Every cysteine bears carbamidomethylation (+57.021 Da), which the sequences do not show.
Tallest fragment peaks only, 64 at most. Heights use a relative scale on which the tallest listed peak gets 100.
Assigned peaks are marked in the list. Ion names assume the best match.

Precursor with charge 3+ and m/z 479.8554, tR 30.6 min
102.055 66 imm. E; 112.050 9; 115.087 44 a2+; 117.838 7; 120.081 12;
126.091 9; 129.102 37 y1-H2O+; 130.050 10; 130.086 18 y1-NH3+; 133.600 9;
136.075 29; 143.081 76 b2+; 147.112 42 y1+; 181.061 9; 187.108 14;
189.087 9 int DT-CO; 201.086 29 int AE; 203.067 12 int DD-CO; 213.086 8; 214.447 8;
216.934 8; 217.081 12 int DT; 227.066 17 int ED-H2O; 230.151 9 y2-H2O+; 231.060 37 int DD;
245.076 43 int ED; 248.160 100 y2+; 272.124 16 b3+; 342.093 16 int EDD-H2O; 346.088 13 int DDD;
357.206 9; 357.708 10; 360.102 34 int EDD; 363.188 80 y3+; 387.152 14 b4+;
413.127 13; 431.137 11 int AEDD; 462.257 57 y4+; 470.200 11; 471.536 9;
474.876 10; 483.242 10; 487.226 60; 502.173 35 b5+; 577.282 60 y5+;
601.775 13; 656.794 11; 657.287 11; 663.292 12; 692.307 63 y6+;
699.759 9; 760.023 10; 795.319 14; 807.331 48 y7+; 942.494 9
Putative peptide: AAEDDEDDDVDTK (prob. 0.99)
PTMs: none | Theoretical neutral mass: 1436.5427 Da | Mass error: +1.2 ppm | Matched intensity: 74% | Bonds covered: 11 of 12 | Organism: Homo sapiens | Measured neutral mass: 1436.544 Da

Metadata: Sample organism: Homo sapiens. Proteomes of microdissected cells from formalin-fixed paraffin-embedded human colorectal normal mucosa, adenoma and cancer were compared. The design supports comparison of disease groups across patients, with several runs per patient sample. Proteins were cut into peptides with trypsin. MS/MS fragmentation: HCD.